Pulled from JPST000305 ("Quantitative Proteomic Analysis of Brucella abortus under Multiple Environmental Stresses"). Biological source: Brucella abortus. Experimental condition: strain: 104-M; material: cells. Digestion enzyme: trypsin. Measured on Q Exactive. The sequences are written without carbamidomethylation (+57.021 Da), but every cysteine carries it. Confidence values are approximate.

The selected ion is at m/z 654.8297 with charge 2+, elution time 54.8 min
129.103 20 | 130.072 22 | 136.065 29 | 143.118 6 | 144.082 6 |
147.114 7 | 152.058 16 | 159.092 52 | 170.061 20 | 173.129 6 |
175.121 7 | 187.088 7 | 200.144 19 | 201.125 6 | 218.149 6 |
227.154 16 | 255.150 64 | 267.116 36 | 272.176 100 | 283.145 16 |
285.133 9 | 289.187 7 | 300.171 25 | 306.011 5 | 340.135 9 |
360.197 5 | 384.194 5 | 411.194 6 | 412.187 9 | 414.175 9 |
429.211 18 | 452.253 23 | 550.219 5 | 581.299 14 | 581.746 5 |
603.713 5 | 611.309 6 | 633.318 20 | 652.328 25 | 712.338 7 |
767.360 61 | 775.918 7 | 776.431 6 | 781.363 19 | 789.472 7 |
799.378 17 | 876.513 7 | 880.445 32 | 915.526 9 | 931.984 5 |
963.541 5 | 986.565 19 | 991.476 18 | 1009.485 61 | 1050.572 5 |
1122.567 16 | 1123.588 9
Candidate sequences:
1. WLELN[+0.9840]AEYAAK	99%
PTMs: deamidation on N5 | Chemical formula: C61H89N13O19 | Theoretical neutral mass: 1307.6398 Da | Bond coverage: 10 of 10 | Species: Brucella abortus | Neutral mass: 1307.645 Da
Peaks accounted for: {"a2": 272.176, "y9": 1009.485, "y7": 767.360, "imm. W": 159.092, "y8": 880.445, "y6": 652.328, "b2": 300.171, "y4": 452.253, "y1-18": 129.103, "b3": 429.211, "y9-18": 991.476, "y10": 1122.567, "y5": 581.299, "y1": 147.114, "y3": 289.187, "y2": 218.149, "y2-17": 201.125}